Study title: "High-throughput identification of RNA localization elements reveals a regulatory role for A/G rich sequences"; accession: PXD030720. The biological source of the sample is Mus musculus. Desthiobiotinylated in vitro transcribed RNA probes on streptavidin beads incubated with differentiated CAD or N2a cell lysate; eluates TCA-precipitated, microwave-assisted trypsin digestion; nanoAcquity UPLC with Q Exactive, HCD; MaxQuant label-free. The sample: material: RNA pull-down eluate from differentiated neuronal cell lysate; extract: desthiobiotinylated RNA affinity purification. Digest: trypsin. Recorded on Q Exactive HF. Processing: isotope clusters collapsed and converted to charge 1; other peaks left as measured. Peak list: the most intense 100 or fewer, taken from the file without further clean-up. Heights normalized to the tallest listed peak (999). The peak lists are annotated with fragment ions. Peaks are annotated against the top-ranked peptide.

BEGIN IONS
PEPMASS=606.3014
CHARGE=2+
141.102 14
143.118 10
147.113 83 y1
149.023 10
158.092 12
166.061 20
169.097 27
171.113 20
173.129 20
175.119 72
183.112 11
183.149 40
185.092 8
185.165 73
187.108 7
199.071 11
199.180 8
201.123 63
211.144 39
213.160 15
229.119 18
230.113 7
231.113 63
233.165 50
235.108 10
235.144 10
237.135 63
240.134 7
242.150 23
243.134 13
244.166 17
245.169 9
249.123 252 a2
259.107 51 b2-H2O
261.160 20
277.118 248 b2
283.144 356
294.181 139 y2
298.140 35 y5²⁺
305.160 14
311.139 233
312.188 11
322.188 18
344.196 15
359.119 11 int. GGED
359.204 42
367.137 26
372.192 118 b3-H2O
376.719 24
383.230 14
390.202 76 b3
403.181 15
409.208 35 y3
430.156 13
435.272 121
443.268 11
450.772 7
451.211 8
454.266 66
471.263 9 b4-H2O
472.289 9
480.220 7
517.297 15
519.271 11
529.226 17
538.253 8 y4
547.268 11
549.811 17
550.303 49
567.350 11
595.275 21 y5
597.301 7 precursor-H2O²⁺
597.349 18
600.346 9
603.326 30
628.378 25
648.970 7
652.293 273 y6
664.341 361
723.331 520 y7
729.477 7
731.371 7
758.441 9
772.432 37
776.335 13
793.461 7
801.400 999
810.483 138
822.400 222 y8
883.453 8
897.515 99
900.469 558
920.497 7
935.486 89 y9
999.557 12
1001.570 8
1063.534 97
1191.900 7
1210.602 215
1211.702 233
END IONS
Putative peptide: EFLVAGGEDFK
Estimated confidence: 99%
Mods: none; Theoretical neutral mass: 1210.5870 Da; Error: +1.0 ppm; Bonds covered: 9 of 10; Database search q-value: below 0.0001; Protein: Serine-threonine kinase receptor-associated protein (Strap, Q9Z1Z2); Protein positions: 236-246